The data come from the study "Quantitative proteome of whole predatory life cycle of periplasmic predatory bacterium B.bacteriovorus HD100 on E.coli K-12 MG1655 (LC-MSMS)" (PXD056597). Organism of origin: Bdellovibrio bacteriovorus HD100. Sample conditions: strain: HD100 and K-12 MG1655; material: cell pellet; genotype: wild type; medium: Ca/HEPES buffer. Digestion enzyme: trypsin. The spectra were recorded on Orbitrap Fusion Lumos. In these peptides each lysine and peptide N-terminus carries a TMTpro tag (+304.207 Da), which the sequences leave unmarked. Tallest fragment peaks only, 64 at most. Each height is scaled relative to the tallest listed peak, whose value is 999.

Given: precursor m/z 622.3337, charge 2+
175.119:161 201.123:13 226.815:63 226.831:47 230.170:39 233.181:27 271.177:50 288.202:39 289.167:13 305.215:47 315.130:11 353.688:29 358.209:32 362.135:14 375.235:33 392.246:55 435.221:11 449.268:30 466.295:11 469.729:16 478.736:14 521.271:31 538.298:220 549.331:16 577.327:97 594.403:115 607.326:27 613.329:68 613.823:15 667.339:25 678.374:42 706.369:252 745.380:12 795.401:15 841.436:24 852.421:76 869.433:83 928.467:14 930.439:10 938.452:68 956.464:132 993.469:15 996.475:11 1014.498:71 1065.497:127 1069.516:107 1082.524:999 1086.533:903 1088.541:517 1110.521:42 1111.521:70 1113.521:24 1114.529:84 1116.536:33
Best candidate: SGQEYSLR
ID confidence: 0.99
Modified residues: only the fixed ones | Species: Bdellovibrio bacteriovorus | Precursor neutral mass: 1242.653 Da | Residues whose order the peaks leave open: none
Fragment ions: 175.119 is y1, 271.177 is y2-NH3, 288.202 is y2, 305.215 is intact tag, 315.130 is GQE internal, 358.209 is y3-NH3, 375.235 is y3, 392.246 is b1, 449.268 is b2, 521.271 is y4-NH3, 538.298 is y4, 549.331 is a3, 577.327 is b3, 613.329 is prec-H2O++, 613.823 is prec-NH3++, 667.339 is y5, 678.374 is a4, 706.369 is b4, 795.401 is y6, 841.436 is a5, 852.421 is y7, 869.433 is b5, 928.467 is a6, 938.452 is b6-H2O, 956.464 is b6